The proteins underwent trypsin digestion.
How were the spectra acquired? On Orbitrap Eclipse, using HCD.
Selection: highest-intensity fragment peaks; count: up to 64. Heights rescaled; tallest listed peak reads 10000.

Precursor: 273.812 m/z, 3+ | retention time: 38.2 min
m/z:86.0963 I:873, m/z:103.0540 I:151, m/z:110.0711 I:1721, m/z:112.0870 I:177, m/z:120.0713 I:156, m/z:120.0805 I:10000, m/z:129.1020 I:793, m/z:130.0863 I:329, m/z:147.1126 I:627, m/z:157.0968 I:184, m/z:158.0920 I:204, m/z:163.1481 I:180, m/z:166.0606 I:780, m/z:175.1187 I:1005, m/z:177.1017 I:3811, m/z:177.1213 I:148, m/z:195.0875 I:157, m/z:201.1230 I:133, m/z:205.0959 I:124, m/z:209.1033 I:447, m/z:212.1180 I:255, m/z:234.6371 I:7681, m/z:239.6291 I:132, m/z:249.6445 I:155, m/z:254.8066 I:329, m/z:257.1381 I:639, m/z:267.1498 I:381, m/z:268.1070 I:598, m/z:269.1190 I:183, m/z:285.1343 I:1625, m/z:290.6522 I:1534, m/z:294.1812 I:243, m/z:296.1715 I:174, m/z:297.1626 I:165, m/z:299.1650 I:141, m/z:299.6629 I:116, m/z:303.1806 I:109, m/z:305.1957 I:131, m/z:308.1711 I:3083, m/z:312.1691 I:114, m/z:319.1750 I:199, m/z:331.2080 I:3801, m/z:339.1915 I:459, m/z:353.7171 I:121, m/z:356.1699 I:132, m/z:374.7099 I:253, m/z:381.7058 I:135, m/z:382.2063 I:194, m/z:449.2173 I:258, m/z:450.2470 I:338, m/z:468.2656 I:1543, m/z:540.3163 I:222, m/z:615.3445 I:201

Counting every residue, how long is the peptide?
A total of 7 residues.

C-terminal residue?
Arginine (R)

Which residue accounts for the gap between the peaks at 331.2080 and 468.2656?
The residue matching the gap of 137.0576 is histidine (H), residue mass 137.0589.

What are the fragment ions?
imm F: 120.0805
y4++: 234.6371
a2: 177.1017
y3: 331.2080
y5++: 308.1711
imm H: 110.0711
int(FH): 285.1343
y4: 468.2656
y1: 175.1187
int(GV-CO): 129.1020
int(FH-CO): 257.1381
y6+++: 254.8066
y1-NH3: 158.0920
int(GV): 157.0968
imm R-NH3: 112.0870
int(HG): 195.0875
y6++: 381.7058
b2: 205.0959

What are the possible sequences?
GFFHGVR - 99%